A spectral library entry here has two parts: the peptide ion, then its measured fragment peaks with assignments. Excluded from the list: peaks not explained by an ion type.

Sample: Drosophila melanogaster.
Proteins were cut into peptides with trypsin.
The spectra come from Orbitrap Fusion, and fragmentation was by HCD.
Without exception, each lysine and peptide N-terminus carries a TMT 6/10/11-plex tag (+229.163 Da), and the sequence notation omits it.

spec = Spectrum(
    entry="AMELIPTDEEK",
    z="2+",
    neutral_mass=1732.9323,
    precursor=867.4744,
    peak_list=[(230.170, 522, "whole tag"), (261.090, 33, "internal ME"), (273.212, 118, "a1"), (301.207, 246, "b1"), (374.174, 26, "internal MEL"), (376.276, 233, "y1"), (404.253, 60, "a2"), (432.248, 183, "b2"), (443.177, 22, "internal PTDE"), (505.319, 139, "y2"), (533.296, 160, "a3"), (561.291, 874, "b3"), (572.220, 31, "internal PTDEE"), (616.351, 43, "y3-H2O"), (634.361, 280, "y3"), (646.380, 162, "a4"), (674.375, 1000, "b4"), (749.388, 80, "y4"), (759.464, 117, "a5"), (787.459, 534, "b5"), (850.436, 56, "y5"), (858.470, 26, "prec-H2O(2+)"), (929.479, 65, "y6-H2O"), (947.489, 980, "y6"), (1060.573, 109, "y7"), (1100.586, 47, "b8"), (1173.657, 53, "y8"), (1302.701, 25, "y9"), (1433.741, 27, "y10")]
)
Assignment confidence: 99%

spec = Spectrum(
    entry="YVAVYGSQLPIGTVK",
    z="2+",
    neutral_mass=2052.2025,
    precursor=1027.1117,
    peak_list=[(230.170, 1000, "whole tag"), (365.238, 181, "a1"), (376.275, 465, "y1"), (393.233, 483, "b1"), (464.306, 106, "a2"), (475.344, 137, "y2"), (492.301, 457, "b2"), (535.343, 63, "a3"), (563.339, 716, "b3"), (576.391, 105, "y3"), (633.413, 289, "y4"), (662.407, 571, "b4"), (825.471, 178, "b5"), (825.537, 56, "y6-H2O"), (843.550, 769, "y6"), (882.492, 121, "b6"), (941.529, 50, "a7"), (956.633, 114, "y7"), (969.524, 95, "b7"), (1069.587, 67, "a8"), (1079.571, 80, "b8-H2O"), (1097.582, 222, "b8"), (1210.665, 146, "b9"), (1228.746, 67, "y10"), (1391.807, 94, "y11")]
)
Assignment confidence: 99%

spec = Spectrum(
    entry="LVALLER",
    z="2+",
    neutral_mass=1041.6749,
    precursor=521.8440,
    peak_list=[(158.093, 116, "y1-NH3"), (175.119, 853, "y1"), (230.170, 651, "whole tag"), (243.134, 60, "internal LE"), (284.197, 67, "internal VAL"), (287.135, 139, "y2-NH3"), (304.161, 53, "y2"), (315.259, 194, "a1"), (343.254, 358, "b1"), (400.219, 99, "y3-NH3"), (442.323, 355, "b2"), (513.360, 759, "b3"), (530.330, 54, "y4"), (598.449, 79, "a4"), (601.367, 191, "y5"), (626.444, 1000, "b4"), (700.436, 394, "y6"), (739.528, 396, "b5"), (868.572, 221, "b6")]
)
Assignment confidence: 99%

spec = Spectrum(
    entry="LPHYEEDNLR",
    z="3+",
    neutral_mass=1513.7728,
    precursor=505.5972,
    peak_list=[(136.076, 436, "imm Y"), (158.093, 42, "y1-NH3"), (175.119, 178, "y1"), (207.124, 61, "internal PH-CO"), (230.077, 26, "internal DN"), (230.170, 173, "whole tag"), (235.119, 51, "internal PH"), (265.118, 67, "internal YE-CO"), (271.177, 30, "y2-NH3"), (288.203, 38, "y2"), (289.187, 270, "b3(2+)"), (293.113, 41, "internal YE"), (315.259, 123, "a1"), (343.254, 1000, "b1"), (370.718, 41, "b4(2+)"), (385.220, 46, "y3-NH3"), (402.246, 246, "y3"), (435.240, 52, "b5(2+)"), (440.307, 420, "b2"), (499.761, 23, "b6(2+)"), (517.273, 125, "y4"), (538.245, 29, "y8(2+)"), (549.372, 113, "a3"), (557.275, 49, "b7(2+)"), (577.367, 379, "b3"), (628.306, 41, "y5-H2O"), (646.317, 271, "y5"), (757.349, 99, "y6-H2O"), (775.359, 420, "y6"), (938.423, 341, "y7"), (1075.482, 25, "y8")]
)
Assignment confidence: 99%

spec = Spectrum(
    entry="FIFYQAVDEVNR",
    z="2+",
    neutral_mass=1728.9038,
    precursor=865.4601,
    peak_list=[(136.076, 108, "imm Y"), (158.092, 59, "y1-NH3"), (175.119, 310, "y1"), (230.170, 1000, "whole tag"), (245.077, 123, "internal DE"), (272.135, 169, "y2-NH3"), (289.161, 63, "y2"), (292.129, 68, "internal YQ"), (349.243, 329, "a1"), (377.238, 839, "b1"), (388.230, 192, "y3"), (462.327, 160, "a2"), (490.322, 479, "b2"), (499.262, 59, "y4-H2O"), (517.272, 721, "y4"), (609.396, 86, "a3"), (632.299, 77, "y5"), (637.391, 439, "b3"), (772.459, 64, "a4"), (800.454, 222, "b4"), (802.405, 121, "y7"), (928.513, 214, "b5"), (930.463, 94, "y8"), (999.549, 168, "b6"), (1093.526, 183, "y9"), (1213.644, 94, "b8"), (1214.648, 114, "b8 M+1"), (1240.594, 223, "y10"), (1241.597, 286, "y10 M+1"), (1353.678, 130, "y11"), (1354.681, 194, "y11 M+1")]
)
Assignment confidence: 99%